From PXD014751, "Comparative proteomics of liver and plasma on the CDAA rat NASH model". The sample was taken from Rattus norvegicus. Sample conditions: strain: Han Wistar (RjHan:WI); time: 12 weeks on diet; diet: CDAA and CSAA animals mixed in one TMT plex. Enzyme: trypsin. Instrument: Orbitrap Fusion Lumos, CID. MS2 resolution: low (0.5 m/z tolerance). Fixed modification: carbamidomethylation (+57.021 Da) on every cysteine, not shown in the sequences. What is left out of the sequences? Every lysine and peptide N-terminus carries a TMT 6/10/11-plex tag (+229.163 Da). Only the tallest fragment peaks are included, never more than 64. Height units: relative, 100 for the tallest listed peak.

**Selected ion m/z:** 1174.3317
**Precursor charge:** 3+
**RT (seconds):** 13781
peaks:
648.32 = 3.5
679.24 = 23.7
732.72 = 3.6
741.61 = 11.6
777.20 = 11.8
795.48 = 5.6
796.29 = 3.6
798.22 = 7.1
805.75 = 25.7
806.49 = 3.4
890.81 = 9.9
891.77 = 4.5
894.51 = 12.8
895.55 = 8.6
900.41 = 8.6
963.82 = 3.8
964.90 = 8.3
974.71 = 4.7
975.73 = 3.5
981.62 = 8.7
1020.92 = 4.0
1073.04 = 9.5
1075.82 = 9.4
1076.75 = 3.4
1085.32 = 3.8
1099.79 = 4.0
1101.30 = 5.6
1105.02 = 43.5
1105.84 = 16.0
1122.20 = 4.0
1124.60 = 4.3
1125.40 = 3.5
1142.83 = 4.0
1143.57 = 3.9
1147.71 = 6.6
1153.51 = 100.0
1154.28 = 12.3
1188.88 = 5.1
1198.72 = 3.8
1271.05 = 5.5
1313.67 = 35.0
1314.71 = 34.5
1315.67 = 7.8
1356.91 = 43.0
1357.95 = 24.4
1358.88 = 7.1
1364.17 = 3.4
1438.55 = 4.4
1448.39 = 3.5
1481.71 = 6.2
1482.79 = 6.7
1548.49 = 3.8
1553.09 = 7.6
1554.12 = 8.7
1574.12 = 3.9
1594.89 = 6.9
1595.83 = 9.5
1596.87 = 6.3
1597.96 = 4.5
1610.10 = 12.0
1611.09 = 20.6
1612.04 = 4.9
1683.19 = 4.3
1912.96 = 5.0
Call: VVGYFVSGCDPAIM[Oxidation]GIGPVPAITGALKK, very strong, 99%
Elemental formula: C153[13C]12H269N34[15N]3O42S2
Calculated monoisotopic mass: 3519.9806 Da
Precursor mass error: -2.1 ppm
Bonds covered: 15 of 27
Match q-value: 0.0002
Source protein: 3-ketoacyl-CoA thiolase, mitochondrial (Acaa2, P13437)
Residues: 279-306
Precursor neutral mass: 3519.973 Da
Fragment matches: 1153.51 = y19-18(2+); 1105.02 = y18(2+); 1356.91 = y9; 1313.67 = b10; 1314.71 = b10 isotope; 805.75 = y12(2+); 1357.95 = y9 isotope; 679.24 = y9(2+); 894.51 = b6; 1610.10 = y12; 777.20 = y11(2+); 741.61 = b12(2+); 890.81 = y14(2+); 1075.82 = y6; 1554.12 = y11 isotope; 981.62 = b7; 900.41 = b15(2+); 895.55 = b6 isotope; 1553.09 = y11; 1594.89 = b13; 1482.79 = b12 isotope; 1481.71 = b12; 795.48 = b5; 1271.05 = y21(2+); 1188.88 = y7; 974.71 = y5; 1020.92 = y16(2+); 1198.72 = b9; 796.29 = b5 isotope; 975.73 = y5 isotope; 1076.75 = y6 isotope